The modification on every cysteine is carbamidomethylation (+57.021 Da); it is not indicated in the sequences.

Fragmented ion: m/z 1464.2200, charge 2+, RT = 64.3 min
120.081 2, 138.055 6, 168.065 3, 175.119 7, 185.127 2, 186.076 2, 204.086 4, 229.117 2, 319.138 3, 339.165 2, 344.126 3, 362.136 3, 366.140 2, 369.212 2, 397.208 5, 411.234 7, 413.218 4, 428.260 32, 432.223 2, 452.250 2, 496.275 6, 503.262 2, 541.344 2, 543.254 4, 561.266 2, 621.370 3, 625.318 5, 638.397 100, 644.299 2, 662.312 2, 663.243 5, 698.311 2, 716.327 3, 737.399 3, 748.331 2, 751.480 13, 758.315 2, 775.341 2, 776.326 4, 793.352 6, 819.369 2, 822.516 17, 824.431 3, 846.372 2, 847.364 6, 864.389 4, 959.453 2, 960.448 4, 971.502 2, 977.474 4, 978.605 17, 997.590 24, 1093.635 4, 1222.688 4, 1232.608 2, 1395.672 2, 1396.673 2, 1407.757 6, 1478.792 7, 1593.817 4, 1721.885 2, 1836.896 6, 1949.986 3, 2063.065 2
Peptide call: MTEFGNLALIDQDAGQEDGVAIPLPGVR selected as M+1 - probable, 90%
Modified residues: none | Chemical formula: C127H204N34O43S | Calculated monoisotopic mass: 2925.4542 Da | Protein: Periodic tryptophan protein 2 homolog (PWP2, Q15269) | Protein's organism: Homo sapiens | Observed mass: 2926.425 Da (M+1 peak) | Order not shown by the fragments: M1-E3, F4-L7, G15-E17, G19-V20, P25-V27
What each peak is: y1 (175.119); y4 (428.260); y5 (541.344); y6 (638.397); y7 (751.480); y8 (822.516); y10 (978.605); y11 (1093.635); y14 (1407.757); y15 (1478.792); y16 (1593.817); y17 (1721.885); y18 (1836.896); y19 (1949.986); y20 (2063.065); b3 (362.136); b7 (793.352); b8 (864.389); b9 (977.474); y4-NH3 (411.234); y6-NH3 (621.370); b3-H2O (344.126); b6-NH3 (663.243); b7-H2O (775.341); b7-NH3 (776.326); b8-H2O (846.372); b8-NH3 (847.364); b9-H2O (959.453); b9-NH3 (960.448); int. LA (185.127); int. ID (229.117); int. FGN (319.138); int. FGNL (432.223); imm. F (120.081)

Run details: The sample under study is from Homo sapiens. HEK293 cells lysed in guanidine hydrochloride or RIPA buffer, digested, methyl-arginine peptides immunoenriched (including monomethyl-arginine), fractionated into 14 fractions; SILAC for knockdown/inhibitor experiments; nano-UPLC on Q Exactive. Recorded for this sample: strain: HEK293; material: cells; extract: total proteome; method: SILAC labelling; fraction: 04. Proteins were proteolysed with trypsin. Precursor fragmentation: HCD.